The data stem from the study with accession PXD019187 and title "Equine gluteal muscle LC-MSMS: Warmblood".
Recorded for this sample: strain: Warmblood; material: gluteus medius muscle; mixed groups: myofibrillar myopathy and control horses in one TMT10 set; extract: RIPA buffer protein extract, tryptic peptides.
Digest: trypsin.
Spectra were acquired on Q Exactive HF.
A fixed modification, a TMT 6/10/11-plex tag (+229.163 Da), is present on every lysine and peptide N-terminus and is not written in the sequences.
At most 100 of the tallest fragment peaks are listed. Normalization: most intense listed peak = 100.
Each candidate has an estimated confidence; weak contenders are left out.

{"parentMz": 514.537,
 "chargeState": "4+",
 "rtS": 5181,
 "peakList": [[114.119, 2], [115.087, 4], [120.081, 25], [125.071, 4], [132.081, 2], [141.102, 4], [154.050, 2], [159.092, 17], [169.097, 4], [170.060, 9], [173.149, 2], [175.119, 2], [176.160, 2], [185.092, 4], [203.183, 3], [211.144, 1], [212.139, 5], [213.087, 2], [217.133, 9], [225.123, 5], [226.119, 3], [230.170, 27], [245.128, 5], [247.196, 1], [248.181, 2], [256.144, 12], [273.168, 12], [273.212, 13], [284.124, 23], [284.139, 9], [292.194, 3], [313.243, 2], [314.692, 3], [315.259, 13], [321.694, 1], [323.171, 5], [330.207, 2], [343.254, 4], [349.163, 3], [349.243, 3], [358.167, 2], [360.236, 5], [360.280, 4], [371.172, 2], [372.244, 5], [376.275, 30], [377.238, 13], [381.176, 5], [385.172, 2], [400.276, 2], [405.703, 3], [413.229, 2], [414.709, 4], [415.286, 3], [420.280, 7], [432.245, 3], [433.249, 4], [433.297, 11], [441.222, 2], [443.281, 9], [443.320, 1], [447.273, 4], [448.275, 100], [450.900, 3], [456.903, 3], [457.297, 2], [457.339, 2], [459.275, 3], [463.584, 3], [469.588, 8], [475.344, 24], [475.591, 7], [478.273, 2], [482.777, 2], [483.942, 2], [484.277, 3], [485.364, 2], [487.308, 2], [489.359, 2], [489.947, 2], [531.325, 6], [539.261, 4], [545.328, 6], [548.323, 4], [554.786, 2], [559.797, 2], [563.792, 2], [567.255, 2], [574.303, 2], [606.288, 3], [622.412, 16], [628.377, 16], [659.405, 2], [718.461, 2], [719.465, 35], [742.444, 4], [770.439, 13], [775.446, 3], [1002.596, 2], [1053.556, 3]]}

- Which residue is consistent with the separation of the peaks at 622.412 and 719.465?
  A residue mass of 97.053, that of proline (P), matches the observed gap of 97.053.

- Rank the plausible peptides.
  FAPPQPADPWPFVK
Est. probability: 99%
Also possible: nothing close

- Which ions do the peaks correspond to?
  448.275 b(2) | 719.465 y(4) | 376.275 y(1) | 230.170 tag ion | 120.081 F immonium | 475.344 y(2) | 284.124 PAD internal | 159.092 W immonium | 622.412 y(3) | 377.238 b(1) | 770.439 b(5) | 256.144 PW-CO internal | 217.133 PF-CO internal | 284.139 PW internal | 420.280 a(2) | 545.328 b(3) | 245.128 PF internal | 323.171 PPQ internal | 381.176 PADP internal | 360.236 y(4)++ | 169.097 AP internal | 742.444 a(5) | 141.102 AP-CO internal | 185.092 DP-CO internal | 349.243 a(1) | 226.119 PQ internal | 1053.556 b(8) | 606.288 PPQPAD internal | 567.255 PADPW internal | 213.087 DP internal | 1002.596 y(6) | 457.339 y(2)-H2O